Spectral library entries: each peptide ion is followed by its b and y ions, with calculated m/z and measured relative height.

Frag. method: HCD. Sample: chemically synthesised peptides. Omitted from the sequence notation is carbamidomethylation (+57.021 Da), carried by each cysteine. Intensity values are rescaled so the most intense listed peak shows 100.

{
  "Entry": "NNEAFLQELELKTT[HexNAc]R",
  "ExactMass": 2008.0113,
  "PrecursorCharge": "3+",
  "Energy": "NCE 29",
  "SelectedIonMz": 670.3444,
  "mass_to_charge": [175.119,229.093,358.136,411.240,429.173,475.761,479.246,532.303,576.241,580.294,596.825,660.854,708.389,717.396,790.930,821.473,826.449,890.970,947.991,950.515,1063.599,1192.642,1320.701],
  "rel": [4,100,58,3,20,3,3,7,4,14,14,38,13,70,85,12,76,40,4,13,9,10,5],
  "ann": ["y1","b2","b3","y5^2","b4","y6^2","y2","y7^2","b5","y3","y8^2","y9^2","y4","y10^2","y11^2","y5","y12^2","y13^2","y14^2","y6","y7","y8","y9"]
}

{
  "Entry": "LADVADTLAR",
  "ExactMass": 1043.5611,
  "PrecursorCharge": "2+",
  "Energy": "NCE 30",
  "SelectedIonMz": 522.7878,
  "mass_to_charge": [175.119,185.128,246.156,300.155,359.240,373.214,399.224,460.288,470.261,575.315,646.352,745.420,860.447,931.484],
  "rel": [4,45,4,63,3,2,7,21,2,36,96,28,100,33],
  "ann": ["y1","b2","y2","b3","y3","y7^2","b4","y4","b5","y5","y6","y7","y8","y9"]
}

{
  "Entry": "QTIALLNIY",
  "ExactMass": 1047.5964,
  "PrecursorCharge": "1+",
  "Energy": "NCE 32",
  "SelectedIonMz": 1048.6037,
  "mass_to_charge": [230.114,343.198,414.235,527.319,640.403],
  "rel": [45,46,100,43,23],
  "ann": ["b2","b3","b4","b5","b6"]
}

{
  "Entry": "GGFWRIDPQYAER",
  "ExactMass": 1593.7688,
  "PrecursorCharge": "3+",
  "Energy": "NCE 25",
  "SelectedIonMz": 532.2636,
  "mass_to_charge": [115.050,175.119,262.119,269.635,302.653,304.162,359.195,375.199,382.190,416.709,439.704,448.198,465.235,529.264,538.262,574.296,604.299,610.796,666.321,667.336,717.383,740.870,763.373,832.410,878.400,929.463,991.484,1057.521],
  "rel": [4,6,8,9,3,6,2,42,100,11,4,2,7,21,98,20,11,7,18,82,10,15,42,69,3,3,1,10],
  "ann": ["b2","y1","b3","y4^2","b5^2","y2","b6^2","y3","y6^2","b7^2","y7^2","b4","b8^2","b9^2","y4","y9^2","b5","b10^2","y5","y10^2","b6","y11^2","y6","b7","y7","b8","y8","b9"]
}

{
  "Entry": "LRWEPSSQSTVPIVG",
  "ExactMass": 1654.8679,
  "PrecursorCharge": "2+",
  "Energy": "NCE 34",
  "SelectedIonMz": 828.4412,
  "mass_to_charge": [175.108,270.192,288.192,385.245,456.272,492.749,536.265,585.314,636.323,682.367,684.849,769.399,856.431,984.490,1071.522,1172.569,1200.611,1271.638,1481.775],
  "rel": [23,9,6,72,3,16,5,54,3,7,3,15,17,19,5,47,6,100,8],
  "ann": ["y2","b2","y3","y4","b3","b8^2","b9^2","b4","b11^2","b5","b12^2","b6","b7","b8","b9","b10","y12","b11","b13"]
}

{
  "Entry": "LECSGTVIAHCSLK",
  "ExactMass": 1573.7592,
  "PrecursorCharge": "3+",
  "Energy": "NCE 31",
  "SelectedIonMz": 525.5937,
  "mass_to_charge": [147.113,243.134,260.197,322.663,347.229,358.181,403.165,414.723,464.258,507.260,514.781,543.292,586.808,644.318,666.824,715.356,731.345,747.334,828.440,927.508,1028.556,1085.577,1172.609],
  "rel": [33,64,5,4,8,9,10,9,9,36,13,21,48,55,91,100,37,3,97,44,10,26,11],
  "ann": ["y1","b2","y2","y5^2","y3","y6^2","b3","y7^2","y8^2","y4","y9^2","y10^2","y11^2","y5","y12^2","y6","y13^2","b7","y7","y8","y9","y10","y11"]
}

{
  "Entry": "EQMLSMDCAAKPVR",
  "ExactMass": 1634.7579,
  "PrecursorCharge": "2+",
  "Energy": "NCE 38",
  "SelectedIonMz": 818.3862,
  "mass_to_charge": [175.119,258.108,371.240,389.149,499.335,570.372,641.409,801.440,916.467,1134.539,1247.624],
  "rel": [54,100,66,23,11,15,11,38,12,35,13],
  "ann": ["y1","b2","y3","b3","y4","y5","y6","y7","y8","y10","y11"]
}

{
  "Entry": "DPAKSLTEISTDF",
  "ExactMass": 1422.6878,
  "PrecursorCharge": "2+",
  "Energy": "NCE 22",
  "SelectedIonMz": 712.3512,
  "mass_to_charge": [166.086,213.087,281.113,284.124,382.161,412.219,421.716,469.193,478.258,499.251,521.774,572.298,582.277,606.311,612.335,629.812,654.838,711.320,713.383,812.367,842.425,955.509,1012.483,1042.542,1140.578,1143.589,1211.615,1258.616],
  "rel": [25,4,72,7,29,11,6,69,19,4,21,4,20,1,21,87,4,10,17,10,40,100,5,29,4,16,2,13],
  "ann": ["y1","b2","y2","b3","y3","b4","b8^2","y4","b9^2","b5","b10^2","b11^2","y5","y11^2","b6","b12^2","y12^2","y6","b7","y7","b8","b9","y9","b10","y10","b11","y11","b12"]
}